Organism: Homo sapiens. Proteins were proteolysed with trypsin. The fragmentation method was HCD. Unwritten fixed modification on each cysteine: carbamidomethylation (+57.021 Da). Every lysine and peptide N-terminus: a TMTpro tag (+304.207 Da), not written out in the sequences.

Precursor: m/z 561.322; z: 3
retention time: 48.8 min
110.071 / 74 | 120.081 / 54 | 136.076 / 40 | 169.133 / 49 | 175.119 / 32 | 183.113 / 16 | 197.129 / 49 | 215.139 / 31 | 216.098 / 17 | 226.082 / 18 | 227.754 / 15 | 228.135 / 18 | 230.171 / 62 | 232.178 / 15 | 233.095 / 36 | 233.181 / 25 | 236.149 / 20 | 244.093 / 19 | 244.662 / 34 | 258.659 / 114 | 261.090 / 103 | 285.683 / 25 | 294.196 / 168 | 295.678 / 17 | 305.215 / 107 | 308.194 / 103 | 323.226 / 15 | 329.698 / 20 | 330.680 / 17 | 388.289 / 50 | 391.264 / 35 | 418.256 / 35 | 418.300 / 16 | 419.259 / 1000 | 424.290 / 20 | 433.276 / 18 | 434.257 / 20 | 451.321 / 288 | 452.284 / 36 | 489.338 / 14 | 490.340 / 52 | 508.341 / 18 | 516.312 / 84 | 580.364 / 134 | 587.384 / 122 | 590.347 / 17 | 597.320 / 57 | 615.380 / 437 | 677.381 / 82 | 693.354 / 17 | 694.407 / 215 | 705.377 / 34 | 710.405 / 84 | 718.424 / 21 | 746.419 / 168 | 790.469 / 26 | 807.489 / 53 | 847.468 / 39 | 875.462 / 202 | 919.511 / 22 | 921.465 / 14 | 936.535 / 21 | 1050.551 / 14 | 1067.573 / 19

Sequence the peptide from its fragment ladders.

Precursor (3+) at m/z 561.322: neutral mass 1680.944 Da.

y-ion ladder, read starting at the C-terminus, from H2O plus a proton (19.018):
y1 451.321: +432.303 = K(+304.21)
y2 580.364: +129.043 = E
y3 694.407: +114.043 = N
y4 807.489: +113.082 = L/I
y5 936.535: +129.046 = E
y6 1067.573: +131.038 = M
Last y ion to MH+: 614.38 = an open gap

In the b series, reading runs from the N-terminus and begins at a proton (1.007):
b1 419.259: +418.252 = N with the terminal +304.21
b2 516.312: +97.053 = P
b3 615.380: +99.068 = V
b4 746.419: +131.039 = M
b5 875.462: +129.043 = E

Assigned peptide NPVMELNEK, theoretical mass 1680.937 Da. The masses do not tell L from I, so that choice is not read from the ladders.

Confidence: very strong
Fragment ions: 451.321 y1, 580.364 y2, 694.407 y3, 807.489 y4, 936.535 y5, 1067.573 y6, 419.259 b1, 516.312 b2, 615.380 b3, 746.419 b4, 875.462 b5, 677.381 y3-NH3, 790.469 y4-NH3, 919.511 y5-NH3, 1050.551 y6-NH3, 391.264 a1, 587.384 a3, 718.424 a4, 847.468 a5, 169.133 int(PV-CO), 197.129 int(PV), 216.098 int(NE-CO), 226.082 int(NE-H2O), 228.135 int(LN), 233.095 int(ME-CO), 244.093 int(NE), 261.090 int(ME), 305.215 intact tag